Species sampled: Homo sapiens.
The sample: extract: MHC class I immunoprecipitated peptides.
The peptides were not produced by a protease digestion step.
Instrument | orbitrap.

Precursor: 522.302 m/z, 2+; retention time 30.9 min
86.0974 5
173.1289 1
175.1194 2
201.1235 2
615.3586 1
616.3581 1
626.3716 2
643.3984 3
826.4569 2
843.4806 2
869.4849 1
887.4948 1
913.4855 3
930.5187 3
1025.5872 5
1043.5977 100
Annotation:
- precursor+, 1043.60
- imm(L/I), 86.10
- y5+, 643.40
- y8+, 930.52
- y8-NH3+, 913.49
- y1+, 175.12
- y7+, 843.48
- y7-NH3+, 826.46
- b2+, 201.12
- y5-NH3+, 626.37
- a2+, 173.13
- b8+, 869.48
Proposed sequence: LSAEAIRQR (0.99)
Modifications: none
Elemental formula: C43H78N16O14
Explained intensity: 94%
Bonds covered: 4 of 8